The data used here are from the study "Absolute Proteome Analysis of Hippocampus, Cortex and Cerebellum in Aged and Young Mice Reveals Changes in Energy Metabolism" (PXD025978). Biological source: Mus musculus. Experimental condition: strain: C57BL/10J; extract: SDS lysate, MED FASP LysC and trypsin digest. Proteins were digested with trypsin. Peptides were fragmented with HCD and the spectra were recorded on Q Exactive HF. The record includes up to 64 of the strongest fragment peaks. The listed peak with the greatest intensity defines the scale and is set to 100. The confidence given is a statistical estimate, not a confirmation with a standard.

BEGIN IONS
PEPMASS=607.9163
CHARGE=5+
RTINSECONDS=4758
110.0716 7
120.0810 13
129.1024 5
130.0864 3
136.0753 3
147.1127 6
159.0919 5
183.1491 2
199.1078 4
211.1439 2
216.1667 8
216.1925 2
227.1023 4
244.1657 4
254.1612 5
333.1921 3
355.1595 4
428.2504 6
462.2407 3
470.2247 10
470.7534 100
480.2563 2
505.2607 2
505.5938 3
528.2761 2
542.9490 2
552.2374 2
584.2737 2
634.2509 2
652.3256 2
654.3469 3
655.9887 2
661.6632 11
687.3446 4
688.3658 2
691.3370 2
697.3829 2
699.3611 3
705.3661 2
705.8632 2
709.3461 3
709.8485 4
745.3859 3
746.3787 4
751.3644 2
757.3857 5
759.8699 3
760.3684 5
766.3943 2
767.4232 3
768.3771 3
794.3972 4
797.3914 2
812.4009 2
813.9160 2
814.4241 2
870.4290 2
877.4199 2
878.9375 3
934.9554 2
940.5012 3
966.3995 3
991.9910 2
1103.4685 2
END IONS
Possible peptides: {"IPEQSVLLLHACAHNPTGVDPRPEQWK": 0.90}
Mods: none; Error: +0.1 ppm; Explained intensity: 64%; Bonds covered: 10 of 26; Protein: Aspartate aminotransferase, mitochondrial (Got2, P05202); Protein positions: 201-227; Taxon: Mus musculus
What each peak is:
y7²⁺ 470.75
int. PTGVD 470.22
imm(H) 110.07
y1 147.11
int. QSVL 428.25
imm(W) 159.09
y1-H2O 129.10
int. PR 254.16
int. PT 199.11
int. PE 227.10
y5 687.34
int. PRPEQW 794.40
int. PEQ 355.16
y7 940.50
b7 767.42
y2 333.19
b20³⁺ 699.36
b6 654.35
y1-NH3 130.09
y7-NH3²⁺ 462.24
a2 183.15
y12²⁺+i 705.86
y12²⁺ 705.37
b13²⁺ 688.37
int. PRPE 480.26
b15²⁺+i 814.42
y8²⁺ 528.28
b2 211.14
b15³⁺ 542.95
b15²⁺ 813.92